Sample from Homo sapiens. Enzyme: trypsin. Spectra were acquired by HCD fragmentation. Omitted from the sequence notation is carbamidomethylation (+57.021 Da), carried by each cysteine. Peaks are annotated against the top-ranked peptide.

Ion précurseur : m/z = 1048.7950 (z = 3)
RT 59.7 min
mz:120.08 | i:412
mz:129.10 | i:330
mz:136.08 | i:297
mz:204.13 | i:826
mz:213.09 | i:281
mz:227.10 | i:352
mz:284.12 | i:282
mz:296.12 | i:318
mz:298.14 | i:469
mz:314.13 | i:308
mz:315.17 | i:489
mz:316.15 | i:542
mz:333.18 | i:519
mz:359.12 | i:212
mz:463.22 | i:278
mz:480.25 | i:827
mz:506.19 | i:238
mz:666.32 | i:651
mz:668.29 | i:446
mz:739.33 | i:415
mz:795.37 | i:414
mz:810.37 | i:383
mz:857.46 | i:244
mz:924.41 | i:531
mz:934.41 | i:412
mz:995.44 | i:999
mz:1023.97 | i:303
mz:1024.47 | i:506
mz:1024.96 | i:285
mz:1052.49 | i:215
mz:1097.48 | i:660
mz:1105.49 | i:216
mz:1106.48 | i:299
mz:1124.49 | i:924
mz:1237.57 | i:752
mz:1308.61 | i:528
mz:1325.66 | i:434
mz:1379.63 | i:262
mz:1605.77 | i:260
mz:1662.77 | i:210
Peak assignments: 120.08 = imm. F, 129.10 = y1-H2O, 136.08 = imm. Y, 204.13 = y2, 213.09 = int(PD), 227.10 = int(PE), 284.12 = int(GPE), 296.12 = int(PDT-H2O), 298.14 = b3-H2O, 314.13 = int(PDT), 315.17 = y3-H2O, 316.15 = b3, 333.18 = y3, 359.12 = int(QDD), 463.22 = b4, 480.25 = y4, 506.19 = int(FQDD), 666.32 = y5, 795.37 = y6, 924.41 = y7, 934.41 = b8, 995.44 = y8, 1023.97 = y19^2, 1024.47 = y19^2+i, 1097.48 = b9, 1105.49 = y20^2, 1106.48 = y9-H2O, 1124.49 = y9, 1237.57 = y10, 1308.61 = y11, 1662.77 = y15
Possible peptides:
1. SDLFQDDLYPDTAGPEAALEAEEWFEGK via the M+1 peak (fairly confident)
Theoretical neutral mass: 3142.3931 Da | Explained intensity: 83% | Bonds covered: 15 of 27 | Source protein: Coronin-1C (CORO1C, Q9ULV4) | Position in protein: 354-381 | Protein's organism: Homo sapiens | Order not shown by the fragments: S1-L3, Q5-L8, P10-A13, G14-A17, G27-K28